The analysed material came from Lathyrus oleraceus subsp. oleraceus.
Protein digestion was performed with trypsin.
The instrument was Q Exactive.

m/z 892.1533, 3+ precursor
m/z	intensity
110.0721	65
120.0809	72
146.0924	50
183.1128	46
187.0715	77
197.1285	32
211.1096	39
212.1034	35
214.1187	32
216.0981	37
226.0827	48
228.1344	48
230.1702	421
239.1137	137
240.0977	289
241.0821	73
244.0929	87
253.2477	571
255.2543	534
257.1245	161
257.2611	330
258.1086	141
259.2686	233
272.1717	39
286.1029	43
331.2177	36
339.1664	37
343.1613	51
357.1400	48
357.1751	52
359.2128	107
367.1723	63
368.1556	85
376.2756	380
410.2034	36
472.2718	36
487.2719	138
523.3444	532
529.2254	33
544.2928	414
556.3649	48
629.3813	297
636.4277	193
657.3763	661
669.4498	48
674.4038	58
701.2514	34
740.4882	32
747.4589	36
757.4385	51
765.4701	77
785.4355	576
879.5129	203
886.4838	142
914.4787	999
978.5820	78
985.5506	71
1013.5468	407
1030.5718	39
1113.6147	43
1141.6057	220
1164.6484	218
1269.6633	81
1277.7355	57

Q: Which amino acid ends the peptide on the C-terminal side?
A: Lysine, symbol K.

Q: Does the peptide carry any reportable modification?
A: Yes. What should be reported: a TMT 6/10/11-plex tag on the N-terminus and a TMT 6/10/11-plex tag on K19.

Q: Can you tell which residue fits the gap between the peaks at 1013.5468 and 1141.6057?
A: Difference 128.0589, in line with glutamine (Q) (residue mass 128.0586).

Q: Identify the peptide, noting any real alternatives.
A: [TMT6plex]-EQGIQEVQQQIGEVNEIFK[TMT6plex]
Reliability: 99%
Other contenders: -

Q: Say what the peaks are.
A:
Imm-F: 120.0809
int. GE: 187.0715
int. VN: 214.1187
int. NE-CO: 216.0981
int. NE-H2O: 226.0827
int. VQ: 228.1344
whole tag: 230.1702
int. QE-H2O: 240.0977
int. NE: 244.0929
int. QQ: 257.1245
int. QE: 258.1086
a1: 331.2177
int. QEV-H2O: 339.1664
int. EVN: 343.1613
int. QEV: 357.1751
b1: 359.2128
y1: 376.2756
b2: 487.2719
y2: 523.3444
b3: 544.2928
a4: 629.3813
y3: 636.4277
b4: 657.3763
y4-H2O: 747.4589
a5: 757.4385
y4: 765.4701
b5: 785.4355
y5: 879.5129
precursor-NH3 3+: 886.4838
b6: 914.4787
y6: 978.5820
a7: 985.5506
b7: 1013.5468
a8: 1113.6147
b8: 1141.6057
y8: 1164.6484
b9: 1269.6633
y9: 1277.7355

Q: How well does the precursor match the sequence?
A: The m/z should be 892.1533 in theory, so the error is 0.0 ppm.

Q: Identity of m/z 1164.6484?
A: m/z 1164.6484 is identified as y8, representing the last 8 residues (GEVNEIFK), charge 1+.

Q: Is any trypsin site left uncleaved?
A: Zero.

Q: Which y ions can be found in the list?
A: y1, y2, y3, y4, y5, y6, y8 and y9.